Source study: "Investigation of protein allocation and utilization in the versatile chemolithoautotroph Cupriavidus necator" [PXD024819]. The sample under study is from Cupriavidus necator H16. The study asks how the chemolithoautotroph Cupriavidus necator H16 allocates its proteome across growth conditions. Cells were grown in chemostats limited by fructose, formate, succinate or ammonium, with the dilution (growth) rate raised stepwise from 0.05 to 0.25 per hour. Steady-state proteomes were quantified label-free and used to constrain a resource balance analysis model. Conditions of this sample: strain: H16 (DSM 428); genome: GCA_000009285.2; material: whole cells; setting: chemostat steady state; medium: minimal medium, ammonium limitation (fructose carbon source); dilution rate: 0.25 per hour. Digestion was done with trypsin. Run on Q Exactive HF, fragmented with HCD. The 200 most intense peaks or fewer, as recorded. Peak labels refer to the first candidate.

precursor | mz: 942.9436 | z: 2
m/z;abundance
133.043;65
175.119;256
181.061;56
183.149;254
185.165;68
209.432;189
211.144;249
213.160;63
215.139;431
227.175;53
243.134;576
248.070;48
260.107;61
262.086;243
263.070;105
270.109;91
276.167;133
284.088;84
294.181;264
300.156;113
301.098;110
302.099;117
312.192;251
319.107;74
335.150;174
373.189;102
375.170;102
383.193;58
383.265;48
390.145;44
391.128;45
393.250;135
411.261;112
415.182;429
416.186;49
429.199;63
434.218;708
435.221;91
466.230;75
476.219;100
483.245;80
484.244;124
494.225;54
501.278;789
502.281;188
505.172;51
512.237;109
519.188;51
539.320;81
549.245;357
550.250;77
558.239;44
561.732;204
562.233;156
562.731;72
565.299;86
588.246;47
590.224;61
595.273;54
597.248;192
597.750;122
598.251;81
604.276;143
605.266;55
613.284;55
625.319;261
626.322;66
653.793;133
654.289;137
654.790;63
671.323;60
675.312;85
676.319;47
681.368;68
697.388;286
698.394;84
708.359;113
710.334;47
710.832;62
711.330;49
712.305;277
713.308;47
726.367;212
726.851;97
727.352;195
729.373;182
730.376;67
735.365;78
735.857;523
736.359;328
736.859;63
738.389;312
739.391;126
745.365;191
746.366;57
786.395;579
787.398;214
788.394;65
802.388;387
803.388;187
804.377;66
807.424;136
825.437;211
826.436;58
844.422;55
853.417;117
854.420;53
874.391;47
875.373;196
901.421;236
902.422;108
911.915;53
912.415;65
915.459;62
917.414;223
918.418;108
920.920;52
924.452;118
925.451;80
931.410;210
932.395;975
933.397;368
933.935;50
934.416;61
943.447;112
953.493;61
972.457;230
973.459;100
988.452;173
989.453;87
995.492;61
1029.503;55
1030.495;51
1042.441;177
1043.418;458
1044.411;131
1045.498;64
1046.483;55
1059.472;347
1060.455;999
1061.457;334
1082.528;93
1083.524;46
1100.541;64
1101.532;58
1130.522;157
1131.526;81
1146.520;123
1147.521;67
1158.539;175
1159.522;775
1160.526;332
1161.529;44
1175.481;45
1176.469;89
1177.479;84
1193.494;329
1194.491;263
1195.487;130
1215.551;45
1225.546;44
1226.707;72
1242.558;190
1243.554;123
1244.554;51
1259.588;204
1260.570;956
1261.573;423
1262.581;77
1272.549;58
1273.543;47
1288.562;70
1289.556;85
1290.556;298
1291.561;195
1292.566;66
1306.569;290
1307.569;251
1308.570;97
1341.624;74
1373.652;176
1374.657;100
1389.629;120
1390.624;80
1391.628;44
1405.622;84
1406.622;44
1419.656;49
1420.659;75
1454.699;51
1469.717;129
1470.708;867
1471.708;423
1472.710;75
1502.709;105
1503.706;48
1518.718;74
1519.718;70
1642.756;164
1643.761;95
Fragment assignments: 175.119 y1 +R, 335.150 y2 +C[+57.0215], 434.218 y3 +V, 549.245 y4 +N[+0.9840], 712.305 y5 +Y, 875.373 y6 +Y, 932.395 y7 +G, 1060.455 y8 +Q, 1159.522 y9 +V, 1260.570 y10 +T, 1373.652 y11 +L, 1470.708 y12 +P, 735.857 y12^2, 1642.756 y14 +GD, 243.134 b2 +LE, 300.156 b3 +G, 415.182 b4 +D, 512.237 b5 +P, 625.319 b6 +L, 726.367 b7 +T, 825.437 b8 +V, 953.493 b9 +Q, 1043.418 y8-17, 1242.558 y10-18, 726.851 y12-18^2, 494.225 b5-18, 708.359 b7-18, 807.424 b8-18, 215.139 a2, 484.244 a5, 933.935 precursor-18^2, 183.149 internal-PL-28, 211.144 internal-PL, 260.107 internal-VC[+57.0215], 270.109 internal-GDP, 284.088 internal-EGD-18, 294.181 internal-PLT-18, 302.099 internal-EGD, 312.192 internal-PLT, 383.193 internal-GDPL, 411.261 internal-PLTV, 539.320 internal-PLTVQ, 133.043 C(cam) immonium, 416.186 b4 isotope, 435.221 y3 isotope, 550.250 y4 isotope, 626.322 b6 isotope, 713.308 y5 isotope, 736.359 y12^2 isotope, 736.859 y12^2 2nd isotope, 826.436 b8 isotope, 933.397 y7 isotope, 1061.457 y8 isotope, 1160.526 y9 isotope, 1161.529 y9 2nd isotope, 1243.554 y10-18 isotope, 1244.554 y10-18 2nd isotope, 1261.573 y10 isotope, 1262.581 y10 2nd isotope, 1374.657 y11 isotope, 1471.708 y12 isotope, 1472.710 y12 2nd isotope, 1643.761 y14 isotope
ID: LEGDPLTVQGYYN[+0.9840]VC[+57.0215]R
Certainty: very high, 99%
Modified residues: deamidation on N13 and carbamidomethylation on C15; Elemental formula: C82H125N21O28S; Calculated mass: 1883.8724 Da; Backbone bonds with an ion: 14 of 15; Precursor neutral mass: 1883.873 Da; Stretches of unproven order: L1-E2